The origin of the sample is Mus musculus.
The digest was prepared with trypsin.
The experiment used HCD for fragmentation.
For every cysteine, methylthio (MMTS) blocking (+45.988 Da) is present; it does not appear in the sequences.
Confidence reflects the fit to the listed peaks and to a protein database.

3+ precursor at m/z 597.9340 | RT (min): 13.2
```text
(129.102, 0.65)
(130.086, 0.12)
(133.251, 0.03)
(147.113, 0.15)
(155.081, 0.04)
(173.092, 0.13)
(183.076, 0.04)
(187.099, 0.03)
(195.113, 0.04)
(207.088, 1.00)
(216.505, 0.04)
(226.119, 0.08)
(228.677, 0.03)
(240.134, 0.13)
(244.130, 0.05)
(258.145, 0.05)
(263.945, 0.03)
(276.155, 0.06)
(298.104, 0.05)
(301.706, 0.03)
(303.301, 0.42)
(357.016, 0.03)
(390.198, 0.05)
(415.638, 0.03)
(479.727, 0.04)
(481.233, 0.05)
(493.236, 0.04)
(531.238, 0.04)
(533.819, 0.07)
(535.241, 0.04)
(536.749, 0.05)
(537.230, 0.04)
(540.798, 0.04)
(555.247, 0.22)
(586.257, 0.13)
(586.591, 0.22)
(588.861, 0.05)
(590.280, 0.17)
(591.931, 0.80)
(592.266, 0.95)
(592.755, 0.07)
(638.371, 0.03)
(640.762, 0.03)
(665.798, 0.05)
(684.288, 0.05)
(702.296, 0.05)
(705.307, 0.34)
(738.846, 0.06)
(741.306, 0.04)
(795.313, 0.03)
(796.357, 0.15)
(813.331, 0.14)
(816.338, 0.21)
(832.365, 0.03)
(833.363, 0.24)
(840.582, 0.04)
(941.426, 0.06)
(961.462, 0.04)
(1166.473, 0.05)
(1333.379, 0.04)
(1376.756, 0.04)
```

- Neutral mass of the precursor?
  Taking the proton mass 1.00728 off the m/z and then multiplying by 3 gives 1790.780 Da.

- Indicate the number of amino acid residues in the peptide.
  15 amino acid residues.

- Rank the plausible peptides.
  EADKEEEKQDAENEK
Estimated probability: 0.99

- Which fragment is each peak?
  {"y1-H2O": 129.102, "y1-NH3": 130.086, "y1": 147.113, "a2": 173.092, "b2-H2O": 183.076, "int(DK)": 244.130, "y2-H2O": 258.145, "y2": 276.155, "b3-H2O": 298.104, "y3": 390.198, "y8++": 481.233, "y13+++": 531.238, "b9-H2O++": 535.241, "y9-H2O++": 536.749, "b5-H2O": 555.247, "y5": 590.280, "precursor-H2O+++": 591.931, "precursor-H2O+++ 13C": 592.266, "b10-H2O++": 592.755, "y11-H2O++": 665.798, "b6-H2O": 684.288, "b6": 702.296, "y6": 705.307, "y12++": 738.846, "y13++": 796.357, "b7-H2O": 813.331, "y7-NH3": 816.338, "y7": 833.363, "b8-H2O": 941.426, "y8": 961.462}